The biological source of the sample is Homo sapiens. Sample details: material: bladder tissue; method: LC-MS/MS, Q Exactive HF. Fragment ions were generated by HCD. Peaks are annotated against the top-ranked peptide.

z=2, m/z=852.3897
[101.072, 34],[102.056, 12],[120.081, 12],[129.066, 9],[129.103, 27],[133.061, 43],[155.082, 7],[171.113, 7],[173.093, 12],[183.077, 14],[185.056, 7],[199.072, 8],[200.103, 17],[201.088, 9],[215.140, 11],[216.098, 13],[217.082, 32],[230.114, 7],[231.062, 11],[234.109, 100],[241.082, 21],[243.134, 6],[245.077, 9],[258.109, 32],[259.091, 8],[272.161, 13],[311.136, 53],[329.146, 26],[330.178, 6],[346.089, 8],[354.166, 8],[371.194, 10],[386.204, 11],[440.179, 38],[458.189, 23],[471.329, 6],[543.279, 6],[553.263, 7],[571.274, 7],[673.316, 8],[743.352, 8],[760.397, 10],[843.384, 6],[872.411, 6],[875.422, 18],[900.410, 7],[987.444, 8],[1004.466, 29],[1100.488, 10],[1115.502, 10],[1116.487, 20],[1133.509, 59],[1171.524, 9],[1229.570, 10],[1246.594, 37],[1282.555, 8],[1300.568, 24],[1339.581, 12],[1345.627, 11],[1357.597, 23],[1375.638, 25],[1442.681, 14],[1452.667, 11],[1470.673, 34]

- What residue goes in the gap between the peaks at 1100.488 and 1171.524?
  With a residue mass of 71.037, alanine (A) matches the gap of 71.036.

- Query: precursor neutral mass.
  The m/z less the proton mass (1.00728), all multiplied by 2, is 1702.765 Da.

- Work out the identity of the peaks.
  133.061 [y1 +N], 234.109 [y2 +T], 760.397 [y7], 875.422 [y8 +D], 1004.466 [y9 +E], 1133.509 [y10 +E], 1246.594 [y11 +L], 1375.638 [y12 +E], 201.088 [b2 +EA], 329.146 [b3 +Q], 458.189 [b4 +E], 571.274 [b5 +L], 1100.488 [b9], 1171.524 [b10 +A], 1300.568 [b11 +E], 1357.597 [b12 +G], 1470.673 [b13 +L], 216.098 [y2-H2O], 217.082 [y2-NH3], 386.204 [y4-H2O], 987.444 [y9-NH3], 1115.502 [y10-H2O], 1116.487 [y10-NH3], 1229.570 [y11-NH3], 743.352 [y13-H2O++], 183.077 [b2-H2O], 311.136 [b3-H2O], 440.179 [b4-H2O], 553.263 [b5-H2O], 1282.555 [b11-H2O], 1339.581 [b12-H2O], 1452.667 [b13-H2O], 102.056 [a1], 173.093 [a2], 543.279 [a5], 1442.681 [a13], 843.384 [p-H2O++], 171.113 [int. GL], 200.103 [int. AQ], 215.140 [int. LT], 230.114 [int. QE-CO], 241.082 [int. EE-H2O], 243.134 [int. EL], 245.077 [int. ED], 258.109 [int. QE], 259.091 [int. EE], 272.161 [int. GLT], 371.194 [int. QEL], 101.072 [immonium Q]

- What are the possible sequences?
  * EAQELEEDRAEGLTN (99%)

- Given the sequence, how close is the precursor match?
  We calculate m/z 852.3896, so the error is +0.2 ppm.

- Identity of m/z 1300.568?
  m/z 1300.568 is b11: the first 11 residues (EAQELEEDRAE), charge 1+.

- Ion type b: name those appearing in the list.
  b2, b3, b4, b5, b9, b10, b11, b12 and b13.

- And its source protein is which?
  Homeobox protein Hox-D8 (HOXD8, P13378), residues 276 to 290.